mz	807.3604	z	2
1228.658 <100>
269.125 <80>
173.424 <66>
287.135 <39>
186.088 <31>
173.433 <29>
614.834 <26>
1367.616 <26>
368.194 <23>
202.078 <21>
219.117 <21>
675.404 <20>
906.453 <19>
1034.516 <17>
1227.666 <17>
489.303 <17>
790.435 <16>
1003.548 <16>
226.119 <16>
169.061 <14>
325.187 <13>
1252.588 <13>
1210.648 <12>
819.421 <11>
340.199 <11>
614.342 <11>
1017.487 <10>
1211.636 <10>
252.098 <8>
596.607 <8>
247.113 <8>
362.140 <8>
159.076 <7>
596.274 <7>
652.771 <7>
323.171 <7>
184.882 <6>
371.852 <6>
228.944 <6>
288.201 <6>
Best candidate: M(+15.99)VDSMQSTLDSEVR
Probability correct: 90%
PTMs: oxidation on M1
Theoretical neutral mass: 1612.7073 Da
Share of listed intensity explained: 17%
Identified fragments:
219.117,a2
247.113,b2
362.140,b3
819.421,y7
906.453,y8
1017.487,y9-NH3
1034.516,y9
1252.588,y11
1367.616,y12
Further peaks fit a co-eluting peptide: GQTVPQVNNSVSALAK/2 at m/z 806.94, with b2 186.088, b3 287.135, y5 489.303, y7 675.404, y12 1227.666

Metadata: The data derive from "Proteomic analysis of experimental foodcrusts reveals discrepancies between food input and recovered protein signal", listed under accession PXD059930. Protease: trypsin. The fragmentation method was HCD, and the measurements were made on Orbitrap Fusion.